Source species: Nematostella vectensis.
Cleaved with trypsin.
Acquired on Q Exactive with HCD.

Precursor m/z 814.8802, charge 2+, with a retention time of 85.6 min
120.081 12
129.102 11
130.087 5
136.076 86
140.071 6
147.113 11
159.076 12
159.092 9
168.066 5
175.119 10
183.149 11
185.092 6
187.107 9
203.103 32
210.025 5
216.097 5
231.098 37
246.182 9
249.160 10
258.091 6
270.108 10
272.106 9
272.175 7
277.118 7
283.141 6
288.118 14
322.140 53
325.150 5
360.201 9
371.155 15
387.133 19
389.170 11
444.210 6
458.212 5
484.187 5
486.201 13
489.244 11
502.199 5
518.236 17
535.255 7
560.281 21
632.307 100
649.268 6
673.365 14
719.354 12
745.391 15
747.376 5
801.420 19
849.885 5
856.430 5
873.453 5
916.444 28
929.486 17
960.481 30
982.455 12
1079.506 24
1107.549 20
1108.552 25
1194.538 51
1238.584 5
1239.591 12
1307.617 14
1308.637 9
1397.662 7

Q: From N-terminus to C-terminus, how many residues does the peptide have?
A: The peptide has 14 residues.

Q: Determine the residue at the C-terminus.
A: R (arginine).

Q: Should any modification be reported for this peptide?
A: The answer is no.

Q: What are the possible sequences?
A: TGYIDYDQLAENAR
Confidence: very strong

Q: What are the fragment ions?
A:
175.119 → y1
360.201 → y3
489.244 → y4
560.281 → y5
673.365 → y6
801.420 → y7
916.444 → y8
1079.506 → y9
1194.538 → y10
1307.617 → y11
159.076 → b2
322.140 → b3
136.076 → Y immonium

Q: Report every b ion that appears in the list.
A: b2 and b3.

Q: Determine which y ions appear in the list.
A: y1, y3, y4, y5, y6, y7, y8, y9, y10 and y11.

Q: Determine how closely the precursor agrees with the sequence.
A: The mass error is -1.2 ppm, as the calculated m/z is 814.8812.